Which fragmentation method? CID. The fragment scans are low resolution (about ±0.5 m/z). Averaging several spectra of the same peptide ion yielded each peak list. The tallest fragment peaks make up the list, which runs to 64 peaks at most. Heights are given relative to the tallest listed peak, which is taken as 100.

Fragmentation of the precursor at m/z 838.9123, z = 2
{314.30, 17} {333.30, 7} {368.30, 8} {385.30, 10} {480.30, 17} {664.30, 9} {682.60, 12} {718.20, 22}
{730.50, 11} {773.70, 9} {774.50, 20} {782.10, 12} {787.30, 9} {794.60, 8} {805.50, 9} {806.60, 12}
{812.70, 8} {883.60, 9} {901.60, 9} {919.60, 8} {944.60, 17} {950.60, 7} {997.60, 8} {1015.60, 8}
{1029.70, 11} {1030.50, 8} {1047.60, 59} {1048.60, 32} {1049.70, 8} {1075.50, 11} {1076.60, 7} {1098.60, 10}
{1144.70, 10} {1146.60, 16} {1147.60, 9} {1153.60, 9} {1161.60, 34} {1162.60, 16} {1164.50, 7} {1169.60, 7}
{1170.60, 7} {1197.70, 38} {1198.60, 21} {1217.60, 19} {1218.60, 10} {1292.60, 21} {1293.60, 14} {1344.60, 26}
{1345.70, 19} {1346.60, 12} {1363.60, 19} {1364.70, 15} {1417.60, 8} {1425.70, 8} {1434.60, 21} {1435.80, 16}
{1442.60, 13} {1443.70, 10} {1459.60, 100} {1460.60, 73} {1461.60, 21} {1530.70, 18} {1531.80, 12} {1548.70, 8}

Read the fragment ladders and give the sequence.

Precursor neutral mass is 1675.810 Da (m/z 838.9123, charge state 2+).

y ions: C-terminus first, starting mass water plus a proton (19.018):
y? 333.30: +314.28 = a gap, perhaps K/Q + W
y? 480.30: +147.00 = F
y? 794.60: +314.30 = a gap, perhaps K/Q + W
y? 950.60: +156.00 = R
y? 1047.60: +97.00 = P
y? 1161.60: +114.00 = N
y? 1292.60: +131.00 = M
y? 1363.60: +71.00 = A
y? 1434.60: +71.00 = A
Whole peptide (MH+) minus the last y ion: 242.22 = a gap, perhaps E + L/I, or K/Q + N

The b ladder begins at 1.007 (a proton) and is read from the N-terminus:
b? 314.30: +313.29 = a gap, left open
b? 385.30: +71.00 = A
b? 883.60: +498.30 = a gap, left open
b? 997.60: +114.00 = N
b? 1098.60: +101.00 = T
b? 1197.70: +99.10 = V
b? 1344.60: +146.90 = F
b? 1459.60: +115.00 = D
b? 1530.70: +71.10 = A
What is left from the last b ion to MH+ less water: 128.11 = K/Q

From these steps alone: [242.22 Da]AAMNPRNTVFDA(K/Q).

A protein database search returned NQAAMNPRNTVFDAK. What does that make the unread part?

242.22 = NQ (calculated 242.102)
Peptide mass: 1675.810 Da (calculated).

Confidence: 99%
Ion assignments:
- 333.30: y3
- 480.30: y4
- 794.60: y7
- 950.60: y8
- 1047.60: y9
- 1161.60: y10
- 1292.60: y11
- 1363.60: y12
- 682.60: y12^2
- 1434.60: y13
- 718.20: y13^2
- 782.10: y14^2
- 314.30: b3
- 385.30: b4
- 883.60: b8
- 997.60: b9
- 1098.60: b10
- 1197.70: b11
- 1344.60: b12
- 1459.60: b13
- 730.50: b13^2
- 1530.70: b14
- 1417.60: y13-NH3
- 368.30: b4-NH3
- 1442.60: b13-NH3
- 1169.60: a11
- 1048.60: y9 isotope
- 1162.60: y10 isotope
- 1198.60: b11 isotope
- 1293.60: y11 isotope
- 1345.70: b12 isotope
- 1364.70: y12 isotope
- 1443.70: b13-NH3 isotope
- 1460.60: b13 isotope
- 1531.80: b14 isotope